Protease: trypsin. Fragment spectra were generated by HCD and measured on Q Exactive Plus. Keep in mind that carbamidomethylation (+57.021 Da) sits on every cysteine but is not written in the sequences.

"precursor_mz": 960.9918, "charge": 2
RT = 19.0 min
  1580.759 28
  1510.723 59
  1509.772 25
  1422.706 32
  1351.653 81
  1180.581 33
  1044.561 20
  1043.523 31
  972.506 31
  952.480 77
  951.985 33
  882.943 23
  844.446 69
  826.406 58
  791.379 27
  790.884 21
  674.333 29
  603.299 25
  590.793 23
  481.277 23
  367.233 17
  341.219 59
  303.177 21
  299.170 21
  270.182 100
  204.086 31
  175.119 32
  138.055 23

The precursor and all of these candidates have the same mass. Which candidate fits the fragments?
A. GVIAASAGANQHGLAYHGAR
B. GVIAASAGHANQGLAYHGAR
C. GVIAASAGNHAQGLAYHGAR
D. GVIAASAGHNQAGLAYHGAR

Option C. Matched b and y ions by option: 13 for A, 14 for B, 17 for C and 14 for D.

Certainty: very high, 99%
Assignments:
175.12 y1
270.18 b3
299.17 internal-QGL
303.18 y3
341.22 b4
481.28 b6-H2O
590.79 y11++
603.30 y5
674.33 y6
790.88 y16++
791.38 y16++ isotope
826.41 y17++
844.45 y8
882.94 y18++
951.99 precursor-H2O++
952.48 precursor-NH3++
972.51 y9
1043.52 y10
1180.58 y11
1351.65 y13
1422.71 y14
1580.76 y16